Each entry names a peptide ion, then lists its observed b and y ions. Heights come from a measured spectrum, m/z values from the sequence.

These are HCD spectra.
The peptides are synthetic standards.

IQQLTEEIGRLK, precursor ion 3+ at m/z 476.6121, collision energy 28
147.113 (8) (y1)
242.150 (39) (b2)
260.197 (3) (y2)
293.705 (8) (y5^2)
358.227 (4) (y6^2)
370.208 (11) (b3)
416.298 (1) (y3)
422.748 (7) (y7^2)
473.272 (10) (y8^2)
483.293 (3) (b4)
529.814 (30) (y9^2)
586.404 (22) (y5)
593.843 (100) (y10^2)
657.872 (57) (y11^2)
715.446 (22) (y6)
842.425 (1) (b7)
844.489 (14) (y7)
945.536 (24) (y8)
1058.620 (7) (y9)

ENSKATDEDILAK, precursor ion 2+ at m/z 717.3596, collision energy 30
147.113 (36) (y1)
218.150 (63) (y2)
244.093 (17) (b2)
331.125 (6) (b3)
331.234 (41) (y3)
444.318 (29) (y4)
495.704 (5) (b9^2)
530.257 (21) (b5)
595.817 (34) (y11^2)
644.307 (4) (b12^2)
652.838 (18) (y12^2)
688.388 (22) (y6)
746.332 (6) (b7)
803.415 (18) (y7)
904.462 (59) (y8)
975.499 (100) (y9)
990.401 (33) (b9)
1103.485 (20) (b10)
1190.626 (8) (y11)
1216.569 (14) (b11)
1287.606 (5) (b12)

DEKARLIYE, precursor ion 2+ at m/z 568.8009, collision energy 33
148.060 (42) (y1)
245.077 (16) (b2)
300.659 (10) (b5^2)
311.124 (100) (y2)
357.201 (16) (b6^2)
373.172 (1) (b3)
413.743 (21) (b7^2)
424.208 (1) (y3)
444.209 (4) (b4)
446.766 (35) (y7^2)
495.274 (12) (b8^2)
511.287 (16) (y8^2)
537.292 (1) (y4)
600.310 (12) (b5)
693.393 (15) (y5)
713.394 (22) (b6)
764.430 (63) (y6)
826.478 (53) (b7)
892.525 (32) (y7)
989.541 (10) (b8)

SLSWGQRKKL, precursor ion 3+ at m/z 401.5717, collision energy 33
132.102 (4) (y1)
201.123 (20) (b2)
260.197 (12) (y2)
365.240 (16) (y6^2)
388.292 (2) (y3)
458.280 (24) (y7^2)
501.796 (65) (y8^2)
544.393 (4) (y4)
558.338 (4) (y9^2)
672.452 (6) (y5)
729.473 (100) (y6)
915.552 (4) (y7)

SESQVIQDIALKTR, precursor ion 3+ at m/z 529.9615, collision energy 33
175.119 (9) (y1)
217.082 (98) (b2)
259.176 (2) (y4^2)
276.167 (16) (y2)
294.695 (9) (y5^2)
304.114 (11) (b3)
351.237 (15) (y6^2)
404.262 (30) (y3)
408.751 (7) (y7^2)
432.173 (7) (b4)
472.780 (49) (y8^2)
517.346 (32) (y4)
529.322 (100) (y9^2)
531.241 (7) (b5)
578.856 (74) (y10^2)
588.383 (70) (y5)
642.885 (12) (y11^2)
644.325 (1) (b6)
686.401 (68) (y12^2)
701.467 (36) (y6)
750.923 (2) (y13^2)
816.494 (72) (y7)
887.411 (2) (b8)
944.552 (84) (y8)
1057.636 (44) (y9)
1156.705 (17) (y10)

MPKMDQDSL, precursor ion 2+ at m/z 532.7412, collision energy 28
132.102 (35) (y1)
219.134 (48) (y2)
229.101 (5) (b2)
302.135 (1) (b5^2)
334.161 (3) (y3)
357.195 (9) (b3)
366.164 (2) (b6^2)
423.678 (19) (b7^2)
462.219 (4) (y4)
467.221 (29) (y8^2)
488.236 (8) (b4)
603.263 (13) (b5)
708.287 (3) (y6)
731.321 (17) (b6)
836.382 (18) (y7)
846.348 (46) (b7)
933.435 (100) (y8)